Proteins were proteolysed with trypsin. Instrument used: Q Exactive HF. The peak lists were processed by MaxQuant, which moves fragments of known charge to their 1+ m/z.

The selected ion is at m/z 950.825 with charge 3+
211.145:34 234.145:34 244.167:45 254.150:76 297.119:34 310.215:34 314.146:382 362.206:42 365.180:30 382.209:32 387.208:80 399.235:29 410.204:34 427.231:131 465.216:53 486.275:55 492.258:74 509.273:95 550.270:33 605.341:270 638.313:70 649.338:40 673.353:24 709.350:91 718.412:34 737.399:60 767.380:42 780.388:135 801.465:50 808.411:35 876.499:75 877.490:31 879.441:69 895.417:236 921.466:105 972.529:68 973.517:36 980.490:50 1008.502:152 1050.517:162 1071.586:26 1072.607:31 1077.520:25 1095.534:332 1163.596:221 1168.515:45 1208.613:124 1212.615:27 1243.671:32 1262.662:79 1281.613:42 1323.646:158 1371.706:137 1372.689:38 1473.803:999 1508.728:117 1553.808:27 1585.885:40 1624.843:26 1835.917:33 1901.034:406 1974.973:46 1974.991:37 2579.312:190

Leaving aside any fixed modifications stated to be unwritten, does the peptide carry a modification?
Modifications to report: none.

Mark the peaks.
  234.145 y2
  244.167 a3
  254.150 b3-H2O
  310.215 int. IPV
  362.206 y3
  382.209 b8++
  492.258 int. PGSIH
  509.273 y4
  605.341 int. PGSIHI
  638.313 y5
  709.350 y6
  780.388 y7
  876.499 b9
  895.417 y8
  1008.502 y9
  1072.607 b11
  1077.520 y10-H2O
  1095.534 y10
  1208.613 y11
  1243.671 b13
  1323.646 y12
  1508.728 y14
  1624.843 b17-H2O
  1974.973 y19
  2579.312 y25

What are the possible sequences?
GTIPGSIHIPVGNVGQDLSLDAAEFQSK
Match probability: 99%

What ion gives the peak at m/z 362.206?
m/z 362.206 = y3; the last 3 residues (QSK), charge 1+.

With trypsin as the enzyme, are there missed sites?
Missed cleavages: none.

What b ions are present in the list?
b8, b9, b11 and b13.

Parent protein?
Si:dkey-34l15.1 (tstd1, F1R2Q8), residues 36 to 63.